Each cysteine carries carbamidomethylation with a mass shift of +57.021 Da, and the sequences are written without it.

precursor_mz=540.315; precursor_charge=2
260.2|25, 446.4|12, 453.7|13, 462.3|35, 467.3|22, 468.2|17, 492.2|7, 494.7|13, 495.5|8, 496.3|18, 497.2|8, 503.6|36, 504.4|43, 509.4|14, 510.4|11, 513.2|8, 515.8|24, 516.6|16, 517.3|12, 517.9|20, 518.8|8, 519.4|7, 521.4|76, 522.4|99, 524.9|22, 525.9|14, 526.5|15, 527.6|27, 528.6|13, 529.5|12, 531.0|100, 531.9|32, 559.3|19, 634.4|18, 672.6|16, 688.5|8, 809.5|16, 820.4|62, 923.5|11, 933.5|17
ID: GVNHLLGELK, 0.99
Mods: none
Molecular formula: C48H82N14O14
Calculated monoisotopic mass: 1078.6135 Da
Matched intensity: 43%
Organism: Saccharomyces cerevisiae
Precursor neutral mass: 1078.615 Da
What each peak is: [(260.2, "y2"), (446.4, "y4"), (462.3, "y8(2+)"), (467.3, "b9(2+)"), (521.4, "b5"), (531.0, "p-H2O(2+)"), (559.3, "y5"), (634.4, "b6"), (809.5, "y7"), (820.4, "b8"), (923.5, "y8"), (933.5, "b9")]

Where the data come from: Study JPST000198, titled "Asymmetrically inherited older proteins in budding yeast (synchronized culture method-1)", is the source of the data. This sample is of Saccharomyces cerevisiae origin. Conditions of this sample: material: daughter cells; treatment: alpha-factor synchronization; time: one cell cycle after G1 release; fraction: fraction 16. Digestion protease: trypsin. Instrument | LTQ Orbitrap. The fragment scans are low resolution (about ±0.5 m/z).